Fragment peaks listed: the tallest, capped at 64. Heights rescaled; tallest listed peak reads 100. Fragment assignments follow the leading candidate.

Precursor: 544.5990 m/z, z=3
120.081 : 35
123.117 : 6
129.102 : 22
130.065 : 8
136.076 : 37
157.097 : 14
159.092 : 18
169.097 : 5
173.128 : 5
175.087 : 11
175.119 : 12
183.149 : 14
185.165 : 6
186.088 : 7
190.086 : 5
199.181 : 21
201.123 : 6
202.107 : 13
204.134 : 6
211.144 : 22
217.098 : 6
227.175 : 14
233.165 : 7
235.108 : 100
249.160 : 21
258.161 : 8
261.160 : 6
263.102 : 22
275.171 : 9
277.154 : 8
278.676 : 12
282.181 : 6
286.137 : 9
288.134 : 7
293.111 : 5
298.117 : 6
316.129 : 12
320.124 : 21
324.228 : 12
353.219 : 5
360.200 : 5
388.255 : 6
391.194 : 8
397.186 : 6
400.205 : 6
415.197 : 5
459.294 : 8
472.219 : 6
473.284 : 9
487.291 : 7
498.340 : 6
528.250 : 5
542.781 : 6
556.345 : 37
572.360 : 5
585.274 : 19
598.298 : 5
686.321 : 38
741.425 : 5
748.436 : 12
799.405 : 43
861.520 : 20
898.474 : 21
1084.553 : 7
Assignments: 175.12 is y1, 391.19 is y3, 528.25 is y4, 585.27 is y5, 686.32 is y6, 799.41 is y7, 400.21 is y7 2+, 898.47 is y8, 1084.55 is y9, 542.78 is y9 2+, 263.10 is b2, 320.12 is b3, 598.30 is y10-H2O 2+, 235.11 is a2, 129.10 is internal-GV-CO, 157.10 is internal-GV, 288.13 is internal-EW-CO, 298.12 is internal-EW-H2O, 316.13 is internal-EW, 397.19 is internal-VEW-H2O, 415.20 is internal-VEW, 472.22 is internal-GVEW, 120.08 is immonium F, 159.09 is immonium W
Proposed peptide: DFGVEWVITGHSER 99%
Modifications: none
Formula: C73H106N20O23
Explained intensity: 52%
Cleavages seen: 10 of 13
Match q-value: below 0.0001
Protein's organism: Ectocarpus siliculosus
Precursor neutral mass: 1630.775 Da
Order not shown by the fragments: D1-F2, V4-E5, S12-E13
Probably mixed in: LYPLIYEGQPALAGK (3+), giving 204.13 is y2, 275.17 is y3, 277.15 is b2, 388.26 is y4, 459.29 is y5, 487.29 is b4, 556.35 is y6, 741.43 is y8

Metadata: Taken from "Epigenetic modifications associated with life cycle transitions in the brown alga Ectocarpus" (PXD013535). Biological source: Ectocarpus siliculosus. Recorded for this sample: strain: Ec32; material: histones from isolated nuclei; extract: acid-extracted histones, SDS-PAGE gel band, protease digest. The enzyme used for digestion was trypsin. MS/MS on Q Exactive HF-X, fragmentation by HCD.